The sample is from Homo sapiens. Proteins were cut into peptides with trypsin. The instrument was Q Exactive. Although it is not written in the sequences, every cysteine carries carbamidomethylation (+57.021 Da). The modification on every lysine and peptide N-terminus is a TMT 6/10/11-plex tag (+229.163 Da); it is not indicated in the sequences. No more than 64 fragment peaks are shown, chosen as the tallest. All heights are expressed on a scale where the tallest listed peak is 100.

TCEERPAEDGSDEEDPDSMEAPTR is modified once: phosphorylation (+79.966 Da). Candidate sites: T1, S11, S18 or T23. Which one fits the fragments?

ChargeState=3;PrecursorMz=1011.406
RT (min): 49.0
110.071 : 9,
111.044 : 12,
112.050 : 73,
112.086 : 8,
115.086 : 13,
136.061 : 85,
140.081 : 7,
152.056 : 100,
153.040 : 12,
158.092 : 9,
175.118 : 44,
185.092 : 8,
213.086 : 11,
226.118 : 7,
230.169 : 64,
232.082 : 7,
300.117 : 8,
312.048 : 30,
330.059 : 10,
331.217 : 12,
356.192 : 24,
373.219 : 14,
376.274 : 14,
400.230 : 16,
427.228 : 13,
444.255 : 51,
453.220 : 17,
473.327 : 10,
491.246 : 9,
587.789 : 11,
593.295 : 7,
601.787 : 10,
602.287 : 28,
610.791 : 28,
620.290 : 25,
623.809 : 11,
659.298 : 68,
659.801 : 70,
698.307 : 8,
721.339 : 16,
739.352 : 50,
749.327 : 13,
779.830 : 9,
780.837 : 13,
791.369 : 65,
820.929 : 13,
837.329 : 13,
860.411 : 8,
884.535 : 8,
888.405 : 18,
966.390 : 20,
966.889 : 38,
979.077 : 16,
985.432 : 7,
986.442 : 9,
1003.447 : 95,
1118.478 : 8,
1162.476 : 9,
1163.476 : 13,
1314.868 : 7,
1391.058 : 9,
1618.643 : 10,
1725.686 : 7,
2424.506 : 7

There is a fit between y7 at 791.369, y9 at 1003.447 and y10 at 1118.478 and S11, and none between y7 at 791.369, y9 at 1003.447 and y10 at 1118.478 and S18. For b5++ at 453.220, b3 at 620.290 and b9++ at 659.298, S11 gives a match and placement on T1 gives none. S11, not T23, is consistent with y4 at 444.255, y7 at 791.369 and y9 at 1003.447. The modified residue is S11: TCEERPAEDGS[+79.9663]DEEDPDSMEAPTR.

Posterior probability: 99%
Marked peaks: 1003.447 [y9]; 659.801 [b9++ 13C]; 659.298 [b9++]; 791.369 [y7]; 230.169 [whole tag]; 444.255 [y4]; 175.118 [y1]; 966.889 [b15-H3PO4++ 13C]; 620.290 [b3]; 356.192 [y3-NH3]; 966.390 [b15-H3PO4++]; 888.405 [b5-NH3]; 453.220 [b5++]; 721.339 [a4]; 373.219 [y3]; 749.327 [b4]; 427.228 [y4-NH3]; 331.217 [b1]; 213.086 [internal DP]; 601.787 [b8++]; 158.092 [y1-NH3]; 491.246 [b2]; 986.442 [y9-H2O 13C]; 779.830 [b12-H3PO4++]; 1118.478 [y10]; 300.117 [internal PDS]; 112.086 [R-NH3 immonium]; 185.092 [internal DP-CO]; 985.432 [y9-H2O]